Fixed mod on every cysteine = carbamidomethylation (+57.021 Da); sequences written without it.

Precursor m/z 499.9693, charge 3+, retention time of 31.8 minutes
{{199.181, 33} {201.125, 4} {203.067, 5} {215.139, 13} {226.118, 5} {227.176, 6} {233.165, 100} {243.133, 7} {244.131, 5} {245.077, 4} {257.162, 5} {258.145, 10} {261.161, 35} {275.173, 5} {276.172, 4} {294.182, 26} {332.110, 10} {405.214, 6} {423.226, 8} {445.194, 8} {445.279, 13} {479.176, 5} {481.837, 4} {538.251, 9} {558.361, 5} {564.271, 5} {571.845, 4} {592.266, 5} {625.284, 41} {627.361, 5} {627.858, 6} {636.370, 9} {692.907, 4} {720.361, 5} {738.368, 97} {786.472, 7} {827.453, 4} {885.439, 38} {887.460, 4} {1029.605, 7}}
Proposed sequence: IIEIDKDLIGIQK (prob. 99%)
Calculated monoisotopic mass: 1496.8814 Da
Error: +3.1 ppm
Share of listed intensity explained: 22%
Cleavages seen: 9 of 12
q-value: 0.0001
Neutral mass: 1496.886 Da
Residues the ladder does not order: D5-K6, G10-I11, Q12-K13
Annotated peaks: 275.173 is y2; 445.279 is y4; 558.361 is y5; 786.472 is y7; 1029.605 is y9; 571.845 is y10²⁺; 636.370 is y11²⁺; 692.907 is y12²⁺; 227.176 is b2; 827.453 is b7; 257.162 is y2-H2O; 258.145 is y2-NH3; 627.361 is y11-H2O²⁺; 627.858 is y11-NH3²⁺; 199.181 is a2
Probable co-eluting peptide: LFLSDEFK [z=2] - 261.161 is b2; 294.182 is y2; 423.226 is y3; 538.251 is y4; 625.284 is y5; 738.368 is y6; 885.439 is y7

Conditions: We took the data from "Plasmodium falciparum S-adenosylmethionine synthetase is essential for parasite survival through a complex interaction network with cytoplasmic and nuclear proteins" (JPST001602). Sample details: organism: Plasmodium falciparum; strain: NF54; extract: streptavidin pull-down of biotinylated proteins; method: nanoLC-MS/MS Orbitrap Exploris 480 DDA positive mode. The digesting enzyme was trypsin. Note that fragmentation was by HCD.